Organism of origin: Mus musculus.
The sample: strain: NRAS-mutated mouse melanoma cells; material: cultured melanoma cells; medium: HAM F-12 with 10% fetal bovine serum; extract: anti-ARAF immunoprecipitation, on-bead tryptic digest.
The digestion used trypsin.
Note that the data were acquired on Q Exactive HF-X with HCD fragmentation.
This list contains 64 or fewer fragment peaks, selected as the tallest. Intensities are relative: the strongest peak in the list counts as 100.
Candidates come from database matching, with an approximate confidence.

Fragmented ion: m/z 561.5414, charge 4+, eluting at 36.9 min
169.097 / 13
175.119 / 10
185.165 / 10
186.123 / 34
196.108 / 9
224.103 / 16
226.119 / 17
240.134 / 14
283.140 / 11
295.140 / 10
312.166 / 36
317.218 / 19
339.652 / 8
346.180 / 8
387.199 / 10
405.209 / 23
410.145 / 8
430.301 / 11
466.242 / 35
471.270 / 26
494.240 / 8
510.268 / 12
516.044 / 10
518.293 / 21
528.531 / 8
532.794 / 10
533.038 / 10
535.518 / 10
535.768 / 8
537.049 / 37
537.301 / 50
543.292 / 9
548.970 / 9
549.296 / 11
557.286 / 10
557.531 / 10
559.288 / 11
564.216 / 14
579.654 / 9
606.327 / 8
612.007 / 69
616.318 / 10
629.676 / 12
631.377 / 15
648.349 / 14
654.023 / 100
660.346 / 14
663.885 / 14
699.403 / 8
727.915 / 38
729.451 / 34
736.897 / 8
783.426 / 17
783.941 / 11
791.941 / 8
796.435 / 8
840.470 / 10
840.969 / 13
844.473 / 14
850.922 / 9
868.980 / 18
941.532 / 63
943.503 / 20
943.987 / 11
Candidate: GKGS[+79.9663]PGPQGAKEKPDGELLGIK
Certainty: fairly high
Monoisotopic mass: 2242.1359 Da; Precursor mass error: +0.3 ppm; Matched intensity: 56%; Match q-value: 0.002; Source protein: Treacle protein (Tcof1, O08784); Organism: Mus musculus; Neutral mass: 2242.136 Da
Peak annotations:
  169.097 b2-NH3+
  186.123 b2+
  226.119 b3-NH3+
  283.140 GPQ internal
  312.166 b4-H3PO4+
  317.218 y3+
  346.180 b8-H3PO4++
  410.145 b4+
  430.301 y4+
  466.242 b6-H3PO4+
  471.270 y9++
  537.049 precursor-H3PO4++++
  537.301 precursor-H3PO4++++ 13C
  557.286 precursor-NH3++++
  564.216 b6+
  579.654 y17+++
  612.007 y18+++
  663.885 y12++
  699.403 y13++
  727.915 y14++
  729.451 y7+
  783.426 y15-NH3++
  791.941 y15++
  840.470 y16++
  840.969 y16++ 13C
  844.473 y8+
  868.980 y17++
  941.532 y9+